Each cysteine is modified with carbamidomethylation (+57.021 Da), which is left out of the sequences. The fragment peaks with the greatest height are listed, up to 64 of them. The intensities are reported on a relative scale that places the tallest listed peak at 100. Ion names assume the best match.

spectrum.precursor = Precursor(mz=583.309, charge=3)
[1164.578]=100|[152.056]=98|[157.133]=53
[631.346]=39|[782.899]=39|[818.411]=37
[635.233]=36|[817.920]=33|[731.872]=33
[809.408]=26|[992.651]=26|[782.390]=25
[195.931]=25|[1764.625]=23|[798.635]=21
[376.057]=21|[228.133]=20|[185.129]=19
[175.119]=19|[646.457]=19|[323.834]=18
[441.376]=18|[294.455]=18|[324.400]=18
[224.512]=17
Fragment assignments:
y1	175.12
y11 2+	631.35
y13 2+	731.87
y14 2+	782.39
y15 2+	817.92
b2	185.13
y15-NH3 2+	809.41
a2	157.13
y14 2+ M+1	782.90
Best candidate: LATNSTCLLSAGIDRR
Confidence in the match: highly likely, 90%
Chemical formula: C71H126N24O25S
Theoretical neutral mass: 1746.9047 Da
Intensity explained: 36%
Backbone bonds with an ion: 5 of 15
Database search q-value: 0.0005
Order not fixed by the main ion series: N4-S5, T6-R15

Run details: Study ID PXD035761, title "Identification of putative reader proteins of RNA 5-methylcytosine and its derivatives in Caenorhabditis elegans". Organism(s): Caenorhabditis elegans. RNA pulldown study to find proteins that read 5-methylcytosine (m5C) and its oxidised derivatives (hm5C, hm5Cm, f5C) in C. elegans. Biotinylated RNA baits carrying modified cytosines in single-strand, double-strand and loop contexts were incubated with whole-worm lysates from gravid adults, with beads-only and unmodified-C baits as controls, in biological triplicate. Sample details: material: whole worm lysate, RNA bait pulldown; time: gravid adult; medium: NGM plates with E. coli HB101. The digesting enzyme was trypsin. Instrument | Q Exactive. Fragments with a clear isotope pattern were recalculated as singly charged ions.